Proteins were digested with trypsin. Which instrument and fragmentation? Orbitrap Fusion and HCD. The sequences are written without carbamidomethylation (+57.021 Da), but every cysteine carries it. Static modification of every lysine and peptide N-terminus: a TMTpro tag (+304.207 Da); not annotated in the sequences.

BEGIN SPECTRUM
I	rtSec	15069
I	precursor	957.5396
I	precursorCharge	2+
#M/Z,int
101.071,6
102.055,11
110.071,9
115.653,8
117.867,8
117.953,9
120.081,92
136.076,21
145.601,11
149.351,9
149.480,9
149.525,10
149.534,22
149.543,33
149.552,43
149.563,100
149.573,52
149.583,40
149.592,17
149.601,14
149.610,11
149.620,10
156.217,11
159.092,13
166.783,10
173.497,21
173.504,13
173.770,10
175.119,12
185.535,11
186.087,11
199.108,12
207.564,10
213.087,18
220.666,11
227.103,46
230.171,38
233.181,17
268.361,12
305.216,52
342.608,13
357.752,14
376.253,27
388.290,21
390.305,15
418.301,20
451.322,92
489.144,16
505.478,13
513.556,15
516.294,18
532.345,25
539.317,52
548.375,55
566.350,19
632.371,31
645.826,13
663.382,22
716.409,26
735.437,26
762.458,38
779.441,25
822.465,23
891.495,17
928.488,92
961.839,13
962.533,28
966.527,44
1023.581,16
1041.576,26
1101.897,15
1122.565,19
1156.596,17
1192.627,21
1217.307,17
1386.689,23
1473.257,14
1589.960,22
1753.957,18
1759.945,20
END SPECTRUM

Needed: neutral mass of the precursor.
1913.065 Da [(m/z − 1.00728) × 2].

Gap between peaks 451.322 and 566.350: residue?
Here the gap is 115.028, a match for aspartate (D) with its residue mass of 115.027.

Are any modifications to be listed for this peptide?
No, none to report.

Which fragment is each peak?
102.055 [Imm-E], 305.216 [whole tag], 390.305 [a1], 418.301 [b1], 451.322 [y1], 532.345 [b2], 566.350 [y2], 663.382 [b3], 762.458 [b4], 891.495 [b5], 962.533 [b6], 1023.581 [y6], 1122.565 [b7]

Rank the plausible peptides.
LNMVEACLLDK [almost certain, 99%]

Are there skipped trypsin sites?
No.

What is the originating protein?
Gamma-interferon-inducible lysosomal thiol reductase (Ifi30, Q9ESY9), residues 123 to 133.

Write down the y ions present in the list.
y1, y2 and y6.

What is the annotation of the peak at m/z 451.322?
Assignment for m/z 451.322: y1, i.e. the last residue (K), charge 1+.